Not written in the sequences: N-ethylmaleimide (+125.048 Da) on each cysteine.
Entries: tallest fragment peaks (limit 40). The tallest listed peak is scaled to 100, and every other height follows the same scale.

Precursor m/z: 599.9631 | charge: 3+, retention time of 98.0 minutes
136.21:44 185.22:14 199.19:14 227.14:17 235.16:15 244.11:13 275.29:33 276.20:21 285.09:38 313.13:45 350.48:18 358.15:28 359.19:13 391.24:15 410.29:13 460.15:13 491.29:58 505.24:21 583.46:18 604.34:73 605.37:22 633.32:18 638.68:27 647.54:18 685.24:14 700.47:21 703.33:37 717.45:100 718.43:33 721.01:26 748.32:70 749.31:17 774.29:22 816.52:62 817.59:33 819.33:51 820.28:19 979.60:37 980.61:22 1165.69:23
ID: CEFQDAYVLLSEKK
How sure: 99%
Error: +1.1 ppm; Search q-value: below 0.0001; Observed mass: 1796.867 Da
Peak identities: 275.29 is y2, 491.29 is y4, 604.34 is y5, 717.45 is y6, 816.52 is y7, 979.60 is y8, 1165.69 is y10, 583.46 is y10^2, 647.54 is y11^2, 721.01 is y12^2, 358.15 is b2, 505.24 is b3, 633.32 is b4, 748.32 is b5, 819.33 is b6, 410.29 is b6^2, 700.47 is y6-17, 136.21 is imm. Y, 605.37 is y5 isotope, 718.43 is y6 isotope, 749.31 is b5 isotope, 817.59 is y7 isotope, 820.28 is b6 isotope, 980.61 is y8 isotope

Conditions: Species listed for the study: Homo sapiens and Mus musculus. Sample conditions: extract: in-gel tryptic digest. The digesting enzyme was trypsin. Instrument: Orbitrap Fusion Lumos; fragmentation: HCD. Fragment m/z values are accurate only to about 0.5.